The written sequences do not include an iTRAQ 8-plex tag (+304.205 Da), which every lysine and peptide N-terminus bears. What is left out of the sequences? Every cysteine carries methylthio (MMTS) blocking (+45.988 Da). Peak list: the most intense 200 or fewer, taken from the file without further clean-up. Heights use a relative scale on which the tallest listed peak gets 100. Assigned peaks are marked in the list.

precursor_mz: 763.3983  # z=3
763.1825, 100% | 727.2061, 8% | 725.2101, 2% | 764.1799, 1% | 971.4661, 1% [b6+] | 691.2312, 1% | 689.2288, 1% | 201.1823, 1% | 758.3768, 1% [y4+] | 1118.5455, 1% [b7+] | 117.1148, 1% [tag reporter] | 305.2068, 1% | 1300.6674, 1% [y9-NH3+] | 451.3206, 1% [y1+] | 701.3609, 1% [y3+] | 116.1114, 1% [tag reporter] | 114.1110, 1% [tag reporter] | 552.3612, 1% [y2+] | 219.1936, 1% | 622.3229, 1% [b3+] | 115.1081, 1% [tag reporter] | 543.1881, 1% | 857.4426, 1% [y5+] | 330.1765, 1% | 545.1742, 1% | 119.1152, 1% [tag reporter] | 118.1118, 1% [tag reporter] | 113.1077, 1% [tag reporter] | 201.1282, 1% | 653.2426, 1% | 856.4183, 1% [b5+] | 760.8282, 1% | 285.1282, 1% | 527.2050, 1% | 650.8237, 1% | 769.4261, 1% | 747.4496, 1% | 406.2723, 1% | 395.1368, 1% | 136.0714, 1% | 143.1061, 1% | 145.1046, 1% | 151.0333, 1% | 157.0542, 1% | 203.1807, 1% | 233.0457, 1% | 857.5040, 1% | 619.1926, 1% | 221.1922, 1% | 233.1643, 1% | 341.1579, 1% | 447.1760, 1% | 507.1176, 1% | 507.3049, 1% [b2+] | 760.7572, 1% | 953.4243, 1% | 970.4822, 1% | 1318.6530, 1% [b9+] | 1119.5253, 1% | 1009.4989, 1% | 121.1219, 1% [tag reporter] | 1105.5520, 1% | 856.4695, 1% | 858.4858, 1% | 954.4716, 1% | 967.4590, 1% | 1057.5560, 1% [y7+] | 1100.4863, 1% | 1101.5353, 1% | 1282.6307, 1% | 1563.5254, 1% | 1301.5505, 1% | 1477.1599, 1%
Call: TTDFSDFLSIVGCTK (prob. 99%)
Mods: only the fixed ones | Formula: C87[13C]14H162N22[15N]2O31S2 | Intensity explained: 7% | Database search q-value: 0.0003 | Protein match: Cysteine and histidine-rich domain-containing protein 1 (CHORDC1, Q9UHD1) | Protein positions: 47-61 | Taxon: Homo sapiens | Precursor neutral mass: 2287.173 Da | Residues the ladder does not order: T1-T2, F4-S5

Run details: The specimen is from Homo sapiens. The sample: strain: Calu-3; material: cells. Cleaved with trypsin. MS instrument: TripleTOF 5600.